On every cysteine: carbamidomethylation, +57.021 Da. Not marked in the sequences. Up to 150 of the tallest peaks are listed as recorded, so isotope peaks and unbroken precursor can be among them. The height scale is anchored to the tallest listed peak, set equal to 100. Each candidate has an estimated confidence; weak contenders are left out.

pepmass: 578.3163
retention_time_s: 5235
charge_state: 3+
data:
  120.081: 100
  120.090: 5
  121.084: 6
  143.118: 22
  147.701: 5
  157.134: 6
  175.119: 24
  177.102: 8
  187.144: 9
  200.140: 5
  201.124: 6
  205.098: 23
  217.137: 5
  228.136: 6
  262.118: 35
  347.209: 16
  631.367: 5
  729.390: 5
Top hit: FGGIVSLALEDAASARR
How sure: 0.90
Runners-up: -
Modifications: none; Molecular formula: C75H125N23O24; Monoisotopic mass: 1731.9268 Da; Error: +0.2 ppm; Share of listed intensity explained: 73%; Cleavages seen: 4 of 16; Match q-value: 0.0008; Order not fixed by the main ion series: F1-G2, I4-D11, A12-R16
Annotated peaks: {"120.081": "F immonium", "262.118": "b3", "175.119": "y1", "205.098": "b2", "177.102": "a2", "201.124": "internal SL", "121.084": "F immonium isotope", "228.136": "internal GGI", "631.367": "y6"}

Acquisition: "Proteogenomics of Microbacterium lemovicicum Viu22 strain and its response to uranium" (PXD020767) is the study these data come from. Sampled organism(s): Microbacterium sp. LEw-1055. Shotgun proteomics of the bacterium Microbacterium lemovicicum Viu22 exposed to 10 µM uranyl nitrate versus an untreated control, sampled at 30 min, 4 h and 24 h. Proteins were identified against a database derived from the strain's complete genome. Experimental condition: strain: Viu22. Proteolysis: trypsin. Tandem mass spectra were obtained on Q Exactive HF.